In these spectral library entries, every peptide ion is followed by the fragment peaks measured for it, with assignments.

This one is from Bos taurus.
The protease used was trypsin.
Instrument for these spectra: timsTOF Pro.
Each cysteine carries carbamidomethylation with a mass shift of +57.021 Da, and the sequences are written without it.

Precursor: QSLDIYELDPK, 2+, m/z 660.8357
[226.116, 4%] / [226.156, 6%] = y2-H2O
[244.166, 51%] = y2 / [249.125, 6%]
[266.152, 4%] / [278.151, 4%]
[293.113, 5%] = int. YE / [294.149, 3%]
[298.133, 5%] / [311.171, 4%] = b3-H2O
[316.149, 4%] = int. SLD / [340.149, 5%]
[359.164, 4%] / [359.194, 4%] = y3
[361.175, 4%] / [381.174, 18%]
[381.206, 5%] / [389.167, 4%]
[392.181, 4%] = int. DIY / [406.197, 7%] = int. IYE
[426.195, 13%] = b4-H2O / [427.178, 14%] = b4-NH3
[427.191, 11%] / [437.230, 4%]
[444.205, 12%] = b4 / [472.274, 12%] = y4
[511.284, 6%] / [512.268, 14%]
[518.638, 5%] / [521.222, 22%] = int. DIYE
[521.259, 4%] / [539.253, 4%]
[539.277, 12%] = b5-H2O / [539.334, 11%]
[540.256, 5%] = b5-NH3 / [541.260, 7%]
[557.318, 4%] / [601.319, 28%] = y5
[636.253, 6%] / [644.289, 4%]
[651.830, 16%] = parent-H2O++ / [652.331, 43%] = parent-NH3++
[657.327, 8%] / [675.341, 7%]
[702.343, 8%] = b6-H2O / [702.380, 4%]
[703.327, 12%] = b6-NH3 / [717.351, 5%]
[721.333, 6%] / [764.375, 100%] = y6
[831.381, 22%] = b7-H2O / [835.422, 4%]
[863.466, 5%] / [877.463, 15%] = y7
[879.475, 5%] / [906.365, 4%]
[945.466, 5%] = b8-NH3 / [992.489, 47%] = y8
[1059.497, 42%] = b9-H2O / [1060.473, 6%] = b9-NH3
[1105.560, 16%] / [1105.570, 10%] = y9
[1157.538, 4%] = b10-NH3 / [1192.594, 11%] = y10
Assignment confidence: 99%